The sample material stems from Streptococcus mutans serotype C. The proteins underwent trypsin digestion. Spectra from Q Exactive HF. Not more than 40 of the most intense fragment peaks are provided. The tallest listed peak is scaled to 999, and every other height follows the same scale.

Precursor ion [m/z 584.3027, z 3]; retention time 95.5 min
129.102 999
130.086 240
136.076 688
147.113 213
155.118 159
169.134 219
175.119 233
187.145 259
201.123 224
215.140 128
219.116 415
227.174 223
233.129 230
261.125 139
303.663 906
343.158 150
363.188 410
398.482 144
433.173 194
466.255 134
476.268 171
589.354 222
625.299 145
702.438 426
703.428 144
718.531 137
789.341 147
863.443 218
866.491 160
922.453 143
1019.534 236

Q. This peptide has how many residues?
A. Number of residues: 15.

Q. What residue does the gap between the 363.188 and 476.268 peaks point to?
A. A gap of 113.080 fits leucine or isoleucine (L/I), residue mass 113.084.

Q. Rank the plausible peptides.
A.
- M(ox)VADLENPYLLITDK (prob. 99%)

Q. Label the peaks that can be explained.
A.
- y1-H2O, 129.102
- y1-NH3, 130.086
- imm Y, 136.076
- y1, 147.113
- a2, 219.116
- y3, 363.188
- b4, 433.173
- y4, 476.268
- y5, 589.354
- y6, 702.438
- b7, 789.341

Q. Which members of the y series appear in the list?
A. y1, y3, y4, y5 and y6.

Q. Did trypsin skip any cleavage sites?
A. No site was missed.

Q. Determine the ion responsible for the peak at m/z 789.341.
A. m/z 789.341 is b7: the first 7 residues (MVADLEN), charge 1+.

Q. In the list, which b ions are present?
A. b4 and b7.